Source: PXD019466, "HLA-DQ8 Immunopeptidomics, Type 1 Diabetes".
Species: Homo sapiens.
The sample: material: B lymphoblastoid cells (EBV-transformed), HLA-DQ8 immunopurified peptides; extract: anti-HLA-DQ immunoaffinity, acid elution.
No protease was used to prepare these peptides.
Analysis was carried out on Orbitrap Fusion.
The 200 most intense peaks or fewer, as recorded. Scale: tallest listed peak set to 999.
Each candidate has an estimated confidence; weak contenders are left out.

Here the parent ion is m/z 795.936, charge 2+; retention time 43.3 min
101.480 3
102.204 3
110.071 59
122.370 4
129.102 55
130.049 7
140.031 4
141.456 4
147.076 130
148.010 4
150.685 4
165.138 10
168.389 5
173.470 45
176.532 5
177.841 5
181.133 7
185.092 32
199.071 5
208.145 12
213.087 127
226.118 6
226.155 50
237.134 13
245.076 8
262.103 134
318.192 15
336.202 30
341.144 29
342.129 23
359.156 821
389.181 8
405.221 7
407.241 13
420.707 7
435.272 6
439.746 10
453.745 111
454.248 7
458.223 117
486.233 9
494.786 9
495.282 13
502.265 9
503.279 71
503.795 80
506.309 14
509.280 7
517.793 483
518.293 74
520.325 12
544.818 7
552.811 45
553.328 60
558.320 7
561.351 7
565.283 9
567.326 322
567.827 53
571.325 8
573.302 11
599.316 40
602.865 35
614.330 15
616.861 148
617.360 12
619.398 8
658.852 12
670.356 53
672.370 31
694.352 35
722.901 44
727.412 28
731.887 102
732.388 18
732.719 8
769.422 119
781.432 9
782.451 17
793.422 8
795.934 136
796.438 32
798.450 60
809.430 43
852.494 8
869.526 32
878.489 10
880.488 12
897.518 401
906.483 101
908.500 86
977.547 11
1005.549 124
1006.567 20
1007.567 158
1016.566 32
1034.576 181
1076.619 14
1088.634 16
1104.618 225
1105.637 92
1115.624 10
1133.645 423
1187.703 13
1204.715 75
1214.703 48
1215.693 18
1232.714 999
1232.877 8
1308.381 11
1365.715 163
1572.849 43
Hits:
1. KPPQYIAVHVVPDQ, probability 99%
Molecular formula: C74H115N19O20 | Share of listed intensity explained: 76% | Bonds covered: 11 of 13 | From protein: Macrophage migration inhibitory factor (MIF, P14174) | Position in protein: 33-46
Annotated peaks: Imm-H 110.071, y1-NH3 130.049, y1 147.076, int. PD-CO 185.092, b2-H2O 208.145, int. PD 213.087, int. PQ 226.118, b2 226.155, int. VH 237.134, y2-NH3 245.076, y2 262.103, int. VHV 336.202, y3-H2O 341.144, y3-NH3 342.129, y3 359.156, int. PQY 389.181, int. AVHV 407.241, int. VHVV 435.272, y4 458.223, int. PPQY 486.233, int. PQYI 502.265, b9-NH3++ 509.280, b9++ 517.793, b9++ iso1 518.293, b10-H2O++ 558.320, b10++ 567.326, b10++ iso1 567.827, int. PQYIA 573.302, int. PPQYI 599.316, b5 614.330, b11++ 616.861, b11++ iso1 617.360, int. PPQYIA 670.356, int. PQYIAV 672.370, y6 694.352, b13++ 722.901, b6 727.412, y13++ 731.887, y13++ iso1 732.388, y7 793.422, precursor++ 795.934, precursor++ iso1 796.438, b7 798.450, a8 869.526, b8-NH3 880.488, b8 897.518, y9 977.547, b9-H2O 1016.566, b9 1034.576, b10 1133.645, a11 1204.715, b11-H2O 1214.703, b11 1232.714, y12 1365.715